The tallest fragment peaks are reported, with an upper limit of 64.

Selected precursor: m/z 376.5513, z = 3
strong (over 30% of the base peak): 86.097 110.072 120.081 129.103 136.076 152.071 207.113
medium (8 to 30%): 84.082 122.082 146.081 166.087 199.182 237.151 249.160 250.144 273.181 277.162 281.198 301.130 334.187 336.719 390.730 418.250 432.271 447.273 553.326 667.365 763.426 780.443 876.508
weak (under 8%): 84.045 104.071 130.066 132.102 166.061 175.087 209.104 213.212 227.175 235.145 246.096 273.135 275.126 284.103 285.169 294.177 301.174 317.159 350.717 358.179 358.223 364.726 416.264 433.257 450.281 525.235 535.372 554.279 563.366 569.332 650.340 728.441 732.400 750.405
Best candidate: AYLLNHQRI [very strong]
Modifications: none
Cleavages seen: 6 of 8
From protein: Zinc finger protein 197 (ZNF197, O14709)
Annotation: y1 = 132.102; y3 = 416.264; y4 = 553.326; y4(2+) = 277.162; y5 = 667.365; y5(2+) = 334.187; y6 = 780.443; y6(2+) = 390.730; y7(2+) = 447.273; y5-NH3 = 650.340; y6-NH3 = 763.426; y7-NH3 = 876.508; a2 = 207.113; internal LL-CO = 199.182; internal LL = 227.175; internal QR = 285.169; immonium Q-NH3 = 84.045; immonium L/I = 86.097; immonium H = 110.072; immonium Y = 136.076

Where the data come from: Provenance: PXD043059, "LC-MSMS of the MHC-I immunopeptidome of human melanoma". The sample comes from Homo sapiens. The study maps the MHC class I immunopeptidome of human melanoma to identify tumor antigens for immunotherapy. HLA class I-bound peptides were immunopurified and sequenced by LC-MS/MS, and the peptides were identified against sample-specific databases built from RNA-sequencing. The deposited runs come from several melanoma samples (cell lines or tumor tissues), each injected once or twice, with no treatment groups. The experiment did not involve protease digestion of the sample. Instrument of acquisition: orbitrap.